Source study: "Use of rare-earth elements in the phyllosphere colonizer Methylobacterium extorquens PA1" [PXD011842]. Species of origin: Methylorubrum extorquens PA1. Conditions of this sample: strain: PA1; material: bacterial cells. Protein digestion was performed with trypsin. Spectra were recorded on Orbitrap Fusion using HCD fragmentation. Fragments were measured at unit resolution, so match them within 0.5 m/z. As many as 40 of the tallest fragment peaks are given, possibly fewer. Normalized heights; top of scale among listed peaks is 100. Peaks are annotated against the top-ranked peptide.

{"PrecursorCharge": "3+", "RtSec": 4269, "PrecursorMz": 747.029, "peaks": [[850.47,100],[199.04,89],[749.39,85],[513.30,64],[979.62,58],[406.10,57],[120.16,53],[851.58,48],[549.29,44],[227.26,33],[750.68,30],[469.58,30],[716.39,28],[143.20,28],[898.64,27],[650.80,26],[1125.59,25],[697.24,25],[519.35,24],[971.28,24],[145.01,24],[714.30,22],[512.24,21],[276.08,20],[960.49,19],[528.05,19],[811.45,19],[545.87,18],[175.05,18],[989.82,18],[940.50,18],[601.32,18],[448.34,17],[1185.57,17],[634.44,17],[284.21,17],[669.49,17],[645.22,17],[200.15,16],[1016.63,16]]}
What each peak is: {"y7": 850.47, "y6": 749.39, "b12-H2O^2+": 513.30, "y3": 406.10, "imm F": 120.16, "y7 iso1": 851.58, "b2": 227.26, "y9": 1125.59, "y4": 519.35, "y8-H2O": 960.49, "y1": 175.05, "y5": 634.44}
Likeliest peptide: LIAGDSGASAVTAFQTDDLAC[Carbamidomethyl]R (very likely)
Chemical formula: C93H151N27O35S
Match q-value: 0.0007
Order not fixed by the main ion series: A3-A13, F14-Q15, A20-C21